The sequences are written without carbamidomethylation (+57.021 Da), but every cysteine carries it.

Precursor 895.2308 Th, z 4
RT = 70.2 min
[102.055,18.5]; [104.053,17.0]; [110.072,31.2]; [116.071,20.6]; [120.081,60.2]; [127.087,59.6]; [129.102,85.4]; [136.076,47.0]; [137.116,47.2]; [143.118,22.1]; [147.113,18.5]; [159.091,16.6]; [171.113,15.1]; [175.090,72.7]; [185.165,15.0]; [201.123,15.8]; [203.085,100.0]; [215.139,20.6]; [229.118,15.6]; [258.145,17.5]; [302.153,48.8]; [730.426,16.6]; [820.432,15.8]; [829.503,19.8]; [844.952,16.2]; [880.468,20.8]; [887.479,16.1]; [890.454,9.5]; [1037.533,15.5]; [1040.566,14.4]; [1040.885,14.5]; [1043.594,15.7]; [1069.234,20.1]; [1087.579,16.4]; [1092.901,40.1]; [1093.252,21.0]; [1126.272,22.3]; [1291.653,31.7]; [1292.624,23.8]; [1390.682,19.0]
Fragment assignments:
147.113 y(1) +K
730.426 y(6)
829.503 y(7) +V
1291.653 y(11)
844.952 y(15)^2+
880.468 y(16)^2+ +A
1069.234 y(30)^3+
1092.901 y(31)^3+ +A
203.085 b(2) +AM
302.153 b(3) +V
129.102 y(1)-18
258.145 y(2)-18
175.090 a(2)
102.055 imm(E)
104.053 imm(M)
Sequence: AMVASGSELGKKLKATMDAGKLVSDEMVVELIEK
Chance of being right: 90%
Monoisotopic mass: 3576.8817 Da; Precursor mass error: +3.5 ppm; Bonds covered: 9 of 33; Organism: Homo sapiens; Residues the ladder does not order: A1-M2, S5-D18, G20-V23, S24-M27, V29-E33

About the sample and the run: Sample from Homo sapiens. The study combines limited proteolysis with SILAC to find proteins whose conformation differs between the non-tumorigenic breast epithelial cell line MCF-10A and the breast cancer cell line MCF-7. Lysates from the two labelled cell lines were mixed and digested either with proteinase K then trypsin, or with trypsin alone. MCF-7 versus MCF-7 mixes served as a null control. Conditions of this sample: strain: MCF-7; material: cell lysate; method: SILAC, Q Exactive; silac pair: MCF-7 vs MCF-7 control. Proteins were proteolysed with trypsin. Acquired with HCD fragmentation.